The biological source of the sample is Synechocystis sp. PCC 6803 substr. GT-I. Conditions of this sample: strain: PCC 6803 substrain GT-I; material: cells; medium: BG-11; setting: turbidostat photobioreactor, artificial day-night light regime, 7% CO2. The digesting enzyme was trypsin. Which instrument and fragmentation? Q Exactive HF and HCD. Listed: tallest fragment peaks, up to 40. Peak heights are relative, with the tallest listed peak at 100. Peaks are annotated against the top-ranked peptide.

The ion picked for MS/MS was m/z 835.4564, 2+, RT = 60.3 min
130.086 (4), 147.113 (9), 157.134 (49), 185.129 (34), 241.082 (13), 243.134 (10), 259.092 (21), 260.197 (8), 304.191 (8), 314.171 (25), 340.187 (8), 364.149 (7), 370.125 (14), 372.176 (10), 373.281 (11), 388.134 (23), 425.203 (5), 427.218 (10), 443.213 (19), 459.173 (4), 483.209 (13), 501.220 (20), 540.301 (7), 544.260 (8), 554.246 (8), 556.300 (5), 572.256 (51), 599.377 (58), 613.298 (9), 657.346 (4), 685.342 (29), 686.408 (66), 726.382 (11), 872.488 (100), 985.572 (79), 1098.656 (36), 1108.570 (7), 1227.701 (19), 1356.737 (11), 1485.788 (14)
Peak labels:
147.113,y(1)
260.197,y(2)
373.281,y(3)
599.377,y(5)
686.408,y(6)
872.488,y(7)
985.572,y(8)
1098.656,y(9)
1227.701,y(10)
1356.737,y(11)
1485.788,y(12)
185.129,b(2)
314.171,b(3)
443.213,b(4)
572.256,b(5)
685.342,b(6)
130.086,y(1)-NH3
425.203,b(4)-H2O
554.246,b(5)-H2O
157.134,a(2)
544.260,a(5)
657.346,a(6)
241.082,int(EE-H2O)
243.134,int(IE)
259.092,int(EE)
340.187,int(PEL)
370.125,int(EEE-H2O)
372.176,int(IEE)
388.134,int(EEE)
427.218,int(SPEL)
501.220,int(IEEE)
Possible sequences:
#1 AIEEEIIWSPELLK 99%
Chemical formula: C78H124N16O24; Calculated monoisotopic mass: 1668.8974 Da; Precursor mass error: +0.5 ppm; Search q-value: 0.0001; Protein's organism: Synechocystis sp.; Observed mass: 1668.898 Da